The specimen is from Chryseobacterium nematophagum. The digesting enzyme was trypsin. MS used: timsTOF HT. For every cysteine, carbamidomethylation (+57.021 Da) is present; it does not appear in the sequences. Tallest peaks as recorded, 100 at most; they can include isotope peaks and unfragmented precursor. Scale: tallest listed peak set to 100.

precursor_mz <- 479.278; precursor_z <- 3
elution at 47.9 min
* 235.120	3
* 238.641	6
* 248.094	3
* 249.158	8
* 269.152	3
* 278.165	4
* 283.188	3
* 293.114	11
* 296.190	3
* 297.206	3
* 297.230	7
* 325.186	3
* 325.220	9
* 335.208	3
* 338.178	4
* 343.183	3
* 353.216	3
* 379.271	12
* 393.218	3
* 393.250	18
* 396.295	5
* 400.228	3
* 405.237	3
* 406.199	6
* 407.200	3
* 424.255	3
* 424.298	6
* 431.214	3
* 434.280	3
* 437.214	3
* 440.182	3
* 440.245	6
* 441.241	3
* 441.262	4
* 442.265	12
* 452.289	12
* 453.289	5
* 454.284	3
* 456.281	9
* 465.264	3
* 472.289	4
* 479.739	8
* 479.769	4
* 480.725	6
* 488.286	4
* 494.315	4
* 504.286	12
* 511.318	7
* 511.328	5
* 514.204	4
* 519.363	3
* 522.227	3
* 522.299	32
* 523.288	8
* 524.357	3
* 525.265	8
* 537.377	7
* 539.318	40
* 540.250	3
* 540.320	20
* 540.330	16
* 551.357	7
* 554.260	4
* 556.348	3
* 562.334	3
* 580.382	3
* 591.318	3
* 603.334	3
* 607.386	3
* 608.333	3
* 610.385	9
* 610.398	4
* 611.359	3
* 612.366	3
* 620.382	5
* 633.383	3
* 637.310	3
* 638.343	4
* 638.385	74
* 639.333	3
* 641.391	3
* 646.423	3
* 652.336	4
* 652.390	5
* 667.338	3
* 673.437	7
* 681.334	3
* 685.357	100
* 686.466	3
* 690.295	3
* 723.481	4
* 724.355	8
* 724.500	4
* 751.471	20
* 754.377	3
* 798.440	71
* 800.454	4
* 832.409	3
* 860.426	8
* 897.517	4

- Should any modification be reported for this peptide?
  No reportable modification.

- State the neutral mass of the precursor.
  Applying (m/z − 1.00728) × 3 yields 1434.812 Da.

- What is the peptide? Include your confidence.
  DVKPVVLYEFVK 0.99

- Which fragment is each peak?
  293.11 [int YE], 325.19 [b3-H2O], 343.18 [y5^2+], 393.25 [y3], 406.20 [int LYE], 407.20 [int LYE M+1], 440.18 [int YEF], 440.25 [b4], 504.29 [y4-H2O], 522.30 [y4], 539.32 [b5], 540.32 [b5 M+1], 611.36 [y10^2+], 620.38 [b6-H2O], 638.39 [b6], 652.39 [y11-NH3^2+], 667.34 [y5-H2O], 685.36 [y5], 723.48 [a7], 751.47 [b7], 798.44 [y6], 897.52 [y7]

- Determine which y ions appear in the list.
  y3, y4, y5, y6, y7 and y10.

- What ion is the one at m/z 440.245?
  Ion b4 is the peak at m/z 440.245: the first 4 residues (DVKP), charge 1+.

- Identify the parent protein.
  Uncharacterized protein (D1631_15340, A0A3M7TJC9), residues 68 to 79 (not unique: other genes encoding it, 1).

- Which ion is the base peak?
  What appears at m/z 685.357 is y5, namely the last 5 residues (YEFVK), charge 1+.